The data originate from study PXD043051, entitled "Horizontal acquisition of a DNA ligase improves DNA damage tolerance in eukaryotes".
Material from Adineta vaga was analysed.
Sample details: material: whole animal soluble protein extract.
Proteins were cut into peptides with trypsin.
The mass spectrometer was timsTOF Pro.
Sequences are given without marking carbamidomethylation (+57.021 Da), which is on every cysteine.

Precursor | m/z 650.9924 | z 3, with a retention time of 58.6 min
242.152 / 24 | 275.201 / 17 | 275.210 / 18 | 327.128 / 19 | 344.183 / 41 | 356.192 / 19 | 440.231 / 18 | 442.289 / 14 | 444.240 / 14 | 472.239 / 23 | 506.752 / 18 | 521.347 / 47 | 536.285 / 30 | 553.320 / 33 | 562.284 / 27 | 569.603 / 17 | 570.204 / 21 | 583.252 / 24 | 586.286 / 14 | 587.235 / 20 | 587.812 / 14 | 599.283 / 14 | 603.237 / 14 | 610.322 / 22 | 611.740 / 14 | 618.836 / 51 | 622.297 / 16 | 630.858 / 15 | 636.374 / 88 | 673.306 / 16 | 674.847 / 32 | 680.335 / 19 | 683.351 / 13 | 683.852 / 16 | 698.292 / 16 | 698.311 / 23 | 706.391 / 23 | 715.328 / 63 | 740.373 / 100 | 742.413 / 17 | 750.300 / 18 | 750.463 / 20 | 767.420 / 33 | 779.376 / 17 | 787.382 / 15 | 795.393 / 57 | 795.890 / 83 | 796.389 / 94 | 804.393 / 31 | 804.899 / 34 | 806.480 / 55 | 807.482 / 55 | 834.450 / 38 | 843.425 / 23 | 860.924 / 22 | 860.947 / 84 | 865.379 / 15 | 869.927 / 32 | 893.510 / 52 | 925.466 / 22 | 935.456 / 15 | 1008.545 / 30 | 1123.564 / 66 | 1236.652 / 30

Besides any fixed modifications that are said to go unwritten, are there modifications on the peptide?
The answer is no.

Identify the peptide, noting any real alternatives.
{"TELQNELDDSGIDFVKK": "99%"}

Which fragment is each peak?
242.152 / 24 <LQ internal> | 275.201 / 17 <?> | 275.210 / 18 <y2> | 327.128 / 19 <?> | 344.183 / 41 <b3> | 356.192 / 19 <LQN internal> | 440.231 / 18 <?> | 442.289 / 14 <?> | 444.240 / 14 <?> | 472.239 / 23 <b4> | 506.752 / 18 <?> | 521.347 / 47 <y4> | 536.285 / 30 <?> | 553.320 / 33 <?> | 562.284 / 27 <y10²⁺> | 569.603 / 17 <?> | 570.204 / 21 <?> | 583.252 / 24 <?> | 586.286 / 14 <b5> | 587.235 / 20 <?> | 587.812 / 14 <?> | 599.283 / 14 <?> | 603.237 / 14 <?> | 610.322 / 22 <y11-NH3²⁺> | 611.740 / 14 <?> | 618.836 / 51 <y11²⁺> | 622.297 / 16 <?> | 630.858 / 15 <?> | 636.374 / 88 <y5> | 673.306 / 16 <?> | 674.847 / 32 <?> | 680.335 / 19 <?> | 683.351 / 13 <y12²⁺> | 683.852 / 16 <y12²⁺+i> | 698.292 / 16 <?> | 698.311 / 23 <?> | 706.391 / 23 <?> | 715.328 / 63 <b6> | 740.373 / 100 <y13²⁺> | 742.413 / 17 <?> | 750.300 / 18 <?> | 750.463 / 20 <?> | 767.420 / 33 <?> | 779.376 / 17 <?> | 787.382 / 15 <?> | 795.393 / 57 <y14-H2O²⁺> | 795.890 / 83 <y14-NH3²⁺> | 796.389 / 94 <y14-NH3²⁺+i> | 804.393 / 31 <?> | 804.899 / 34 <?> | 806.480 / 55 <y7> | 807.482 / 55 <y7+i> | 834.450 / 38 <?> | 843.425 / 23 <?> | 860.924 / 22 <?> | 860.947 / 84 <y15²⁺> | 865.379 / 15 <?> | 869.927 / 32 <?> | 893.510 / 52 <y8> | 925.466 / 22 <y16²⁺> | 935.456 / 15 <?> | 1008.545 / 30 <y9> | 1123.564 / 66 <y10> | 1236.652 / 30 <y11>